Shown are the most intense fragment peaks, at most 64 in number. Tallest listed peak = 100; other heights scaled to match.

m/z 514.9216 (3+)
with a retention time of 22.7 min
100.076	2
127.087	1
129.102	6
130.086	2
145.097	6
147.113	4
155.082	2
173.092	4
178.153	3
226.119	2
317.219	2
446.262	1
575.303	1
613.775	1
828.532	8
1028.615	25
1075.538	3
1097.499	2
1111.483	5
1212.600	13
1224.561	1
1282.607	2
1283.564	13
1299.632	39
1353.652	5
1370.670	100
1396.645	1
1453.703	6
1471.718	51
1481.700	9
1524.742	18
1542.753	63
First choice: ATASHRNTEEEGLK
Probability: 0.99
PTMs: none | Chemical formula: C62H103N21O25 | Calculated monoisotopic mass: 1541.7434 Da | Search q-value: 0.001 | Protein's organism: Homo sapiens | Neutral mass: 1541.743 Da
Assigned peaks:
100.076	2 unknown
127.087	1 unknown
129.102	6 y1-H2O
130.086	2 y1-NH3
145.097	6 a2
147.113	4 y1
155.082	2 b2-H2O
173.092	4 b2
178.153	3 unknown
226.119	2 b3-H2O
317.219	2 y3
446.262	1 y4
575.303	1 y5
613.775	1 b11++
828.532	8 unknown
1028.615	25 unknown
1075.538	3 y9
1097.499	2 b10
1111.483	5 unknown
1212.600	13 y10
1224.561	1 unknown
1282.607	2 y11-NH3
1283.564	13 b12
1299.632	39 y11
1353.652	5 y12-NH3
1370.670	100 y12
1396.645	1 b13
1453.703	6 y13-H2O
1471.718	51 y13
1481.700	9 unknown
1524.742	18 unknown
1542.753	63 prec

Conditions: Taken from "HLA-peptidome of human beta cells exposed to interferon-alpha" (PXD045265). Material from Homo sapiens was analysed. The spectra come from peptides that were not subjected to protease digestion. The mass spectrometer used for acquisition was Q Exactive HF.